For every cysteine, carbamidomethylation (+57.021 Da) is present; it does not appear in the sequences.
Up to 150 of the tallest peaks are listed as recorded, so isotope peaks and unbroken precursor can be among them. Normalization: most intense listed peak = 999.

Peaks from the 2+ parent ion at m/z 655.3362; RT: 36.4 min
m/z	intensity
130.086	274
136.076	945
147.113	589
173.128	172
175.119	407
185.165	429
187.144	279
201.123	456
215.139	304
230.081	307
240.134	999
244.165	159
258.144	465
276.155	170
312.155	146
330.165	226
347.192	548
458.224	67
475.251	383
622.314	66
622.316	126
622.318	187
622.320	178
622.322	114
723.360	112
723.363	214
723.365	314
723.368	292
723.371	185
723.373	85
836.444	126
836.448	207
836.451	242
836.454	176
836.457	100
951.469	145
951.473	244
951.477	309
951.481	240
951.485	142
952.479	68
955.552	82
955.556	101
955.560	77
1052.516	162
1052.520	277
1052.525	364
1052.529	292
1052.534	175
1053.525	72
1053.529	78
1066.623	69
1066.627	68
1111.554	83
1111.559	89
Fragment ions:
m/z 147.113: y1 +K
m/z 276.155: y2 +E
m/z 347.192: y3 +A
m/z 475.251: y4 +Q
m/z 622.320: y5 +F
m/z 723.368: y6 +T
m/z 836.451: y7 +L
m/z 951.477: y8 +D
m/z 1052.525: y9 +T
m/z 258.144: b3 +GSL
m/z 130.086: y1-17
m/z 330.165: y3-17
m/z 458.224: y4-17
m/z 240.134: b3-18
m/z 952.479: y8 M+1
m/z 1053.525: y9 M+1
Likeliest peptide: GSLTDLTFQAEK (high, 99%)
Modifications: none
Theoretical neutral mass: 1308.6561 Da
Mass error: +1.3 ppm
Intensity explained: 40%
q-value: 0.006
Neutral mass: 1308.658 Da
Termini: one end was not made by the enzyme

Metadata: The protease used was trypsin. The peptides were measured on Q Exactive HF.